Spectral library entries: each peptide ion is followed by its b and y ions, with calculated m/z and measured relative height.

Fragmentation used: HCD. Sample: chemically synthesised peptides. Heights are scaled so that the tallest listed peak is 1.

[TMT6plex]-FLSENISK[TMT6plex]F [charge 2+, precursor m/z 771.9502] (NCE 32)
1) (166.086 | 0.060) y1
2) (377.239 | 0.570) b1
3) (490.323 | 0.540) b2
4) (523.344 | 0.220) y2
5) (577.355 | 0.240) b3
6) (610.376 | 0.690) y3
7) (689.411 | 1.000) b8++
8) (706.397 | 0.450) b4
9) (723.460 | 0.150) y4
10) (820.440 | 0.480) b5
11) (837.503 | 0.470) y5
12) (933.524 | 0.460) b6
13) (966.546 | 0.320) y6
14) (1020.556 | 0.230) b7
15) (1053.578 | 0.870) y7
16) (1166.662 | 0.750) y8

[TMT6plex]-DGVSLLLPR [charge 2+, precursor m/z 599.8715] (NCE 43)
1) (175.119 | 0.330) y1
2) (272.172 | 0.530) y2
3) (345.197 | 0.260) b1
4) (385.256 | 0.100) y3
5) (402.219 | 0.170) b2
6) (498.340 | 0.080) y4
7) (501.287 | 0.310) b3
8) (588.319 | 0.810) b4
9) (611.424 | 0.050) y5
10) (698.456 | 0.110) y6
11) (701.403 | 1.000) b5
12) (797.524 | 0.030) y7
13) (814.487 | 0.480) b6
14) (854.546 | 0.530) y8
15) (927.571 | 0.080) b7

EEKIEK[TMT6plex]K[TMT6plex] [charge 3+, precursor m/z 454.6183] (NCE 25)
1) (367.270 | 0.220) y2++
2) (376.276 | 0.170) y1
3) (387.187 | 0.290) b3
4) (431.792 | 0.450) y3++
5) (488.334 | 1.000) y4++
6) (493.790 | 0.020) b6++
7) (500.271 | 0.030) b4
8) (629.314 | 0.010) b5

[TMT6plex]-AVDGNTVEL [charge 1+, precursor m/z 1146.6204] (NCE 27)
1) (301.207 | 0.160) b1
2) (400.276 | 0.280) b2
3) (515.303 | 1.000) b3
4) (572.324 | 0.090) b4
5) (686.367 | 0.290) b5
6) (747.352 | 0.020) y7
7) (787.415 | 0.450) b6
8) (846.420 | 0.030) y8
9) (886.483 | 0.680) b7
10) (1015.526 | 0.670) b8

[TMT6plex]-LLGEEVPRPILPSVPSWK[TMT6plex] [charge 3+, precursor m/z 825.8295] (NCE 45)
1) (343.254 | 0.760) b1
2) (373.724 | 0.020) y4++
3) (376.276 | 0.550) y1
4) (456.338 | 0.310) b2
5) (513.360 | 0.190) b3
6) (562.355 | 0.330) y2
7) (610.864 | 0.020) b9++
8) (642.402 | 0.470) b4
9) (649.387 | 0.180) y3
10) (667.406 | 0.030) b10++
11) (723.948 | 0.030) b11++
12) (746.440 | 0.780) y4
13) (771.445 | 1.000) b5
14) (803.488 | 0.020) y12++
15) (815.990 | 0.060) b13++
16) (845.508 | 0.060) y5
17) (853.022 | 0.020) y13++
18) (865.524 | 0.020) b14++
19) (870.513 | 0.470) b6
20) (917.543 | 0.020) y14++
21) (932.540 | 0.030) y6
22) (967.566 | 0.040) b7
23) (1029.593 | 0.130) y7
24) (1123.667 | 0.020) b8
25) (1142.677 | 0.020) y8
26) (1543.941 | 0.020) b12
27) (1630.973 | 0.010) b13

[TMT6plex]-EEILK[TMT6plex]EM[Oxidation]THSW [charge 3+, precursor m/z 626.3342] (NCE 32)
1) (205.097 | 0.300) y1
2) (292.129 | 0.650) y2
3) (359.213 | 0.075) b1
4) (429.188 | 0.200) y3
5) (488.255 | 0.225) b2
6) (530.236 | 0.062) y4
7) (536.344 | 0.612) b5++
8) (600.866 | 1.000) b6++
9) (674.383 | 0.750) b7++
10) (677.271 | 0.025) y5
11) (695.374 | 0.025) y9++
12) (714.424 | 0.100) b4
13) (724.907 | 0.987) b8++
14) (759.895 | 0.038) y10++
15) (793.437 | 0.300) b9++
16) (836.953 | 0.050) b10++
17) (1200.724 | 0.012) b6

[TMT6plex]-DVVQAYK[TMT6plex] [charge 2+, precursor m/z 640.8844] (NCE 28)
1) (345.197 | 0.910) b1
2) (376.276 | 0.560) y1
3) (444.266 | 0.910) b2
4) (539.339 | 0.670) y2
5) (543.334 | 1.000) b3
6) (610.376 | 0.640) y3
7) (671.393 | 0.590) b4
8) (738.435 | 0.790) y4
9) (742.430 | 0.560) b5
10) (837.503 | 0.880) y5
11) (905.493 | 0.270) b6
12) (936.572 | 0.600) y6

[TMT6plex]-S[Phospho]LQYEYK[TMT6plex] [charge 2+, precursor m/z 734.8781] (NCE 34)
1) (376.276 | 0.740) y1
2) (397.169 | 0.480) b1
3) (539.339 | 1.000) y2
4) (638.311 | 0.250) b3
5) (668.382 | 0.610) y3
6) (801.375 | 0.060) b4
7) (831.445 | 0.690) y4
8) (930.417 | 0.080) b5
9) (959.504 | 0.330) y5
10) (1072.588 | 0.370) y6
11) (1093.480 | 0.060) b6

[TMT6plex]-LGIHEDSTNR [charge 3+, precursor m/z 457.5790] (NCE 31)
1) (175.119 | 0.080) y1
2) (289.162 | 0.030) y2
3) (325.713 | 0.360) b4++
4) (343.254 | 0.030) b1
5) (390.234 | 0.130) b5++
6) (400.276 | 0.300) b2
7) (429.689 | 0.270) y7++
8) (447.748 | 0.180) b6++
9) (477.242 | 0.330) y4
10) (491.264 | 0.040) b7++
11) (513.360 | 1.000) b3
12) (514.741 | 0.030) y9++
13) (592.269 | 0.470) y5
14) (598.809 | 0.020) b9++
15) (650.419 | 0.060) b4
16) (721.311 | 0.630) y6
17) (858.370 | 0.050) y7

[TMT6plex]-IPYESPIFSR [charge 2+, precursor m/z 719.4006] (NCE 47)
1) (175.119 | 0.840) y1
2) (262.151 | 0.170) y2
3) (343.254 | 1.000) b1
4) (409.219 | 0.200) y3
5) (440.307 | 0.060) b2
6) (522.303 | 0.050) y4
7) (603.370 | 0.180) b3
8) (619.356 | 0.270) y5
9) (706.388 | 0.400) y6
10) (732.413 | 0.160) b4
11) (819.445 | 0.160) b5
12) (835.431 | 0.110) y7
13) (998.494 | 0.060) y8
14) (1095.547 | 0.300) y9